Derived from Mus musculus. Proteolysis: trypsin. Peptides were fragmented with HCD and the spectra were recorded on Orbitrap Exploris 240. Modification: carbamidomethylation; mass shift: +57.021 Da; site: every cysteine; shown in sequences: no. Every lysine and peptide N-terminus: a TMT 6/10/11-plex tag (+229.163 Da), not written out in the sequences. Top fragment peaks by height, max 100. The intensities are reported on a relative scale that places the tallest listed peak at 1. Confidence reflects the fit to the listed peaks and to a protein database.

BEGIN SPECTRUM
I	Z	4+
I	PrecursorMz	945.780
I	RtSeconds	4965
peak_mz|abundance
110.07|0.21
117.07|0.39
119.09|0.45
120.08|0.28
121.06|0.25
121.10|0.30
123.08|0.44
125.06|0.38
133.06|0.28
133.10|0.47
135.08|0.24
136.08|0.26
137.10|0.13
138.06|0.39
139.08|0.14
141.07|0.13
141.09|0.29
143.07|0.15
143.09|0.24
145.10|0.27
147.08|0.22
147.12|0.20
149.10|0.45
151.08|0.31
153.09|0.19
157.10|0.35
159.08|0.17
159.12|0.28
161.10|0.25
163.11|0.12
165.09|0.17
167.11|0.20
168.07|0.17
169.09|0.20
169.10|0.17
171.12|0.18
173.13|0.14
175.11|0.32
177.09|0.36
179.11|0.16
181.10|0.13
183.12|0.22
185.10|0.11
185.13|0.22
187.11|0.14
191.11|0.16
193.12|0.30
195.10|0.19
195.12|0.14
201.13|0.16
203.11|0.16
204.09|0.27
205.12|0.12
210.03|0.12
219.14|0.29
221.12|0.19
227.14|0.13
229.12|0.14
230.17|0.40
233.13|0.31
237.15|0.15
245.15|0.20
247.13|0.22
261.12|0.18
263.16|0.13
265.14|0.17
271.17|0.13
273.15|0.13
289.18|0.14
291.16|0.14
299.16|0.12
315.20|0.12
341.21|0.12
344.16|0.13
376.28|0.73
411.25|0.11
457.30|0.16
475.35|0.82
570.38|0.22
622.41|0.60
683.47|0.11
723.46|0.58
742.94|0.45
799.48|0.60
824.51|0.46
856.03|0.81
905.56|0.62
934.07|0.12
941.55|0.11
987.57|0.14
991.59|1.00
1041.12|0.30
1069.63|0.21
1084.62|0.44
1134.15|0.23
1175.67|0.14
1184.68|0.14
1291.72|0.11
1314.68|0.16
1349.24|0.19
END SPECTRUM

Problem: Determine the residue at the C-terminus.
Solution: Lysine, K.

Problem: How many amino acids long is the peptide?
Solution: The peptide is 28 residues long.

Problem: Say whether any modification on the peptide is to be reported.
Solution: The answer is no.

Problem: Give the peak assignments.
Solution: 991.59 is b14^2+, 475.35 is y2, 856.03 is b11^2+, 376.28 is y1, 905.56 is b12^2+, 799.48 is b10^2+, 622.41 is y3, 723.46 is y4, 824.51 is y5, 742.94 is b9^2+, 1084.62 is y7, 230.17 is whole tag, 1041.12 is b15^2+, 120.08 is imm. F, 136.08 is imm. Y, 570.38 is b3, 1069.63 is b16^2+, 457.30 is b2, 1314.68 is y9, 1175.67 is b18-NH3^2+, 987.57 is y6, 934.07 is b13^2+, 941.55 is b6, 683.47 is b4

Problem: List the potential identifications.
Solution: NIILEEGKEILVGDVGQTVDDPYTTFVK
Estimated confidence: 0.99

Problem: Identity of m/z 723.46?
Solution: m/z 723.46 is y4: the last 4 residues (TFVK), charge 1+.

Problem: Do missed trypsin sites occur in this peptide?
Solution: Missed cleavage count: 1; located after K8.